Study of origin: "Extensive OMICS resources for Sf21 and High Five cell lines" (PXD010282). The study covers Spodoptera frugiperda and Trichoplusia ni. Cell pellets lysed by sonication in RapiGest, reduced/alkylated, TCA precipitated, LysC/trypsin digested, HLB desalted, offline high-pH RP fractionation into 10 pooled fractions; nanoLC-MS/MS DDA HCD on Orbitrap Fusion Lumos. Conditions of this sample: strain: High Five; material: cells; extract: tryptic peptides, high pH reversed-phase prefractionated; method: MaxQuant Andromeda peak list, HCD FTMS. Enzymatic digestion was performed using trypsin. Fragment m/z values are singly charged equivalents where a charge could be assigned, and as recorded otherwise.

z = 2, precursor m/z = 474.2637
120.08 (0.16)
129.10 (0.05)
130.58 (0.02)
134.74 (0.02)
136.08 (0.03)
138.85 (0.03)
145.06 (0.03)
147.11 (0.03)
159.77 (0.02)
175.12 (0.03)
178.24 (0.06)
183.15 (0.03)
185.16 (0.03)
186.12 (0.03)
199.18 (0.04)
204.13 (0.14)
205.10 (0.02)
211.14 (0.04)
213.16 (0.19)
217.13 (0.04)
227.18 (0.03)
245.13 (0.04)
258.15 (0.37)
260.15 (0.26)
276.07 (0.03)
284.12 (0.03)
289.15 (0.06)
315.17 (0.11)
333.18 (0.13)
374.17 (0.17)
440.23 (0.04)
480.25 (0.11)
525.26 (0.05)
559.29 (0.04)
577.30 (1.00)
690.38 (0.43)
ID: SGILPFEGK [99%]
Mass error: +0.5 ppm; Share of listed intensity explained: 78%; Precursor neutral mass: 946.513 Da
Fragment annotation:
120.08 (0.16) F immonium
129.10 (0.05) y1-H2O
130.58 (0.02) ?
134.74 (0.02) ?
136.08 (0.03) ?
138.85 (0.03) ?
145.06 (0.03) b2
147.11 (0.03) y1
159.77 (0.02) ?
175.12 (0.03) ?
178.24 (0.06) ?
183.15 (0.03) LP-CO internal
185.16 (0.03) ?
186.12 (0.03) y2-H2O
199.18 (0.04) IL-CO internal
204.13 (0.14) y2
205.10 (0.02) ?
211.14 (0.04) LP internal
213.16 (0.19) ?
217.13 (0.04) PF-CO internal
227.18 (0.03) IL internal
245.13 (0.04) PF internal
258.15 (0.37) b3
260.15 (0.26) ?
276.07 (0.03) ?
284.12 (0.03) ?
289.15 (0.06) y5++
315.17 (0.11) y3-H2O
333.18 (0.13) y3
374.17 (0.17) PFE internal
440.23 (0.04) ?
480.25 (0.11) y4
525.26 (0.05) ?
559.29 (0.04) y5-H2O
577.30 (1.00) y5
690.38 (0.43) y6